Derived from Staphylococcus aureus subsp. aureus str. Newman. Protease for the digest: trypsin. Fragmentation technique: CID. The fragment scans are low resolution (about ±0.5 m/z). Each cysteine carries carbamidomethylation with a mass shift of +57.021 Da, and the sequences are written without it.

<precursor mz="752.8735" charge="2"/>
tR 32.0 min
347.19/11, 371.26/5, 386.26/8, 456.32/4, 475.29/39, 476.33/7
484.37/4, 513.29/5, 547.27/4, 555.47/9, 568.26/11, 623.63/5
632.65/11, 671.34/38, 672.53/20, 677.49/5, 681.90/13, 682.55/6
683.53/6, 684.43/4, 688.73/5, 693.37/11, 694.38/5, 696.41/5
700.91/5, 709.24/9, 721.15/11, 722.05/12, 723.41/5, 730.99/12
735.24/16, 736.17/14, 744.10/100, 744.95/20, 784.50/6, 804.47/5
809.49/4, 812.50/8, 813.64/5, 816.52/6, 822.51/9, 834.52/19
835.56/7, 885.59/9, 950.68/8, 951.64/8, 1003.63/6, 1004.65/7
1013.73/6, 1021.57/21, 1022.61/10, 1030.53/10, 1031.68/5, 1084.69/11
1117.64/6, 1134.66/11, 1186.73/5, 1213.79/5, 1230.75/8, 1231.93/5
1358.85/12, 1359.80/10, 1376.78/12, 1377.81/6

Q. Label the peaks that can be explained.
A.
475.29 → y4
693.37 → y5
822.51 → y6
950.68 → y7
1021.57 → y8
1134.66 → y9
632.65 → y10++
681.90 → y11++
371.26 → b4
484.37 → b5
555.47 → b6
812.50 → b8
1030.53 → b9
1186.73 → b10
1358.85 → b12
804.47 → y6-H2O
1003.63 → y8-H2O
1117.64 → y9-NH3
456.32 → a5
784.50 → a8
744.10 → precursor-H2O++
476.33 → y4 isotope
694.38 → y5 isotope
813.64 → b8 isotope
1022.61 → y8 isotope
1031.68 → b9 isotope
1359.80 → b12 isotope

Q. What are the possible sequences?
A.
1) AAVELAQEW(+31.99)RGDK - probable, 90%

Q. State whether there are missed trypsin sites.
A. 1, namely after R10.

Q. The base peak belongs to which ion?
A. m/z 744.10 = precursor-H2O++; the whole peptide after loss of water.

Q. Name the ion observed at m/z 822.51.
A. For m/z 822.51, the assignment is y6: the last 6 residues (EWRGDK), charge 1+.

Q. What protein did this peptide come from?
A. ATP-dependent protease subunit HslV (hslV, A6QGF3), residues 83 to 95.